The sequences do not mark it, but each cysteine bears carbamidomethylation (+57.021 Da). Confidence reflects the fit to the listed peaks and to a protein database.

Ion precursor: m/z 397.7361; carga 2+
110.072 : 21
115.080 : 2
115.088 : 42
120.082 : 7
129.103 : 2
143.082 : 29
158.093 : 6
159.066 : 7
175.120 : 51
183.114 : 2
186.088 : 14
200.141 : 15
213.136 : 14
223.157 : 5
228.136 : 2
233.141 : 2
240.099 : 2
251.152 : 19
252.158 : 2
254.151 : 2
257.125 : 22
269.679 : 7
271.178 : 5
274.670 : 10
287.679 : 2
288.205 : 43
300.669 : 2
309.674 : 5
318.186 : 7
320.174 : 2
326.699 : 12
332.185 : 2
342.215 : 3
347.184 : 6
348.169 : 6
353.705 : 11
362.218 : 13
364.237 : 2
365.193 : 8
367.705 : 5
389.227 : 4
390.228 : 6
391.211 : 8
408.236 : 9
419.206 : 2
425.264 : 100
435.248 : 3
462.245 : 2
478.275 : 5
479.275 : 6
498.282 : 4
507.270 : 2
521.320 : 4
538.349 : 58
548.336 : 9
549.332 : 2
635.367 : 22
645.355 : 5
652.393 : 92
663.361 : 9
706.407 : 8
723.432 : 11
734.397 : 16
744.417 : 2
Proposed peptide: AANLHLR - high
Chemical formula: C34H59N13O9
Calculated monoisotopic mass: 793.4559 Da
Mass error: +2.2 ppm
Order taken from the database: none
Peak identities: y1 at 175.120 | y2 at 288.205 | y3 at 425.264 | y4 at 538.349 | y4^2 at 269.679 | y5 at 652.393 | y5^2 at 326.699 | y6 at 723.432 | y6^2 at 362.218 | b2 at 143.082 | b3 at 257.125 | b5 at 507.270 | y1-NH3 at 158.093 | y2-NH3 at 271.178 | y3-NH3 at 408.236 | y4-NH3 at 521.320 | y5-NH3 at 635.367 | y5-NH3^2 at 318.186 | y6-NH3 at 706.407 | y6-NH3^2 at 353.705 | b3-NH3 at 240.099 | a2 at 115.088 | a5 at 479.275 | prec-NH3^2 at 389.227 | internal-AN at 186.088 | internal-NL-CO at 200.141 | internal-LH-CO at 223.157 | internal-NL at 228.136 | internal-LH at 251.152 | internal-LHL at 364.237 | internal-NLH at 365.193 | Imm-H at 110.072

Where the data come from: Taxonomy: Homo sapiens. Fragmented using HCD.